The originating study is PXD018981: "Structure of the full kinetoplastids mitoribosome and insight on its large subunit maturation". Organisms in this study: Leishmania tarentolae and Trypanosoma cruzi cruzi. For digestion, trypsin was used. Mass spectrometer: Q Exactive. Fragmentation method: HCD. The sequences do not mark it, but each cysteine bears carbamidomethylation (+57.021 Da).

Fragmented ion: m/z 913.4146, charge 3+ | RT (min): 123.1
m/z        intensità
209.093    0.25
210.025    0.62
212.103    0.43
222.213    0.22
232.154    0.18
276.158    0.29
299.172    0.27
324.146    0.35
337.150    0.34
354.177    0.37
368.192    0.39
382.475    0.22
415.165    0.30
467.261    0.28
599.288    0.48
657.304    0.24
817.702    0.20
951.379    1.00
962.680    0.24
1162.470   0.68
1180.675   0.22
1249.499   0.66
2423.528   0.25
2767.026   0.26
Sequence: GQISVPMGEAIGSYVSPNPSTCDDEK, probability 60%
Marked peaks:
mz,ion
276.158,y2
951.379,y8
1162.470,y10
1249.499,y11
299.172,b3
368.192,b4-H2O
467.261,b5-H2O
212.103,internal PN
415.165,internal PMGE
599.288,internal PMGEAI